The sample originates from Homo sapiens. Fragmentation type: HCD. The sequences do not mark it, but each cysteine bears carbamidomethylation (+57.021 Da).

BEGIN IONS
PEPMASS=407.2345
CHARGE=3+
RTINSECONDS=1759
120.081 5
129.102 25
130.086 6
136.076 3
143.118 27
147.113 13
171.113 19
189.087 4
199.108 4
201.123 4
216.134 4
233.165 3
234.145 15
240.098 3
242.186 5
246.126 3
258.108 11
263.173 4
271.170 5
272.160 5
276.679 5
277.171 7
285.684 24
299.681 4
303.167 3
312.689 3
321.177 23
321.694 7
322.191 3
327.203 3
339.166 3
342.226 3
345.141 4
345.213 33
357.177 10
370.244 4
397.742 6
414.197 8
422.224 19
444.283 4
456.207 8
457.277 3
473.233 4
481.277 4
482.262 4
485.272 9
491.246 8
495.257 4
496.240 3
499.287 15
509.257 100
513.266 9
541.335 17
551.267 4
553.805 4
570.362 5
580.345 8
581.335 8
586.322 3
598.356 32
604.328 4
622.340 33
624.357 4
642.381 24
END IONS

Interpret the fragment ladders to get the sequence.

Neutral mass 1218.682 Da (precursor m/z 407.2345, 3+).

y ladder, read from the C-terminal end, beginning with water plus a proton (19.018):
y1 147.113: +128.095 = K
y2 234.145: +87.032 = S
y3 321.177: +87.032 = S
y4 422.224: +101.047 = T
y5 509.257: +87.033 = S
y6 622.340: +113.083 = L/I
From the final y ion to the full peptide (MH+): 597.35 = a gap (residues unknown)

b series, read from the N-terminus, beginning at a proton (1.007):
b2 242.186: +241.179 = tentatively K + L/I, order unknown
b3 370.244: +128.058 = Q
b4 499.287: +129.043 = E
b5 598.356: +99.069 = V

These singly charged ions give only part of the sequence: <gap 241.179>QEVLSTSSK. L stands for leucine or isoleucine, which have the same mass.

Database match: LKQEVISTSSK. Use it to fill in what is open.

241.179 Da is LK, whose residues add up to 241.179.
Calculated mass 1218.682 Da; observed 1218.682 Da.

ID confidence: 0.99
Identified fragments: 129.102 y1-H2O, 130.086 y1-NH3, 147.113 y1, 189.087 internal-ST, 201.123 internal-IS, 216.134 y2-H2O, 234.145 y2, 240.098 internal-QE-H2O, 242.186 b2, 246.126 y5-H2O²⁺, 258.108 internal-QE, 299.681 b5²⁺, 303.167 y3-H2O, 321.177 y3, 339.166 internal-QEV-H2O, 357.177 internal-QEV, 370.244 b3, 422.224 y4, 481.277 b4-H2O, 482.262 b4-NH3, 485.272 internal-KQEV, 491.246 y5-H2O, 499.287 b4, 509.257 y5, 553.805 y10²⁺, 570.362 a5, 580.345 b5-H2O, 581.335 b5-NH3, 598.356 b5, 604.328 y6-H2O, 622.340 y6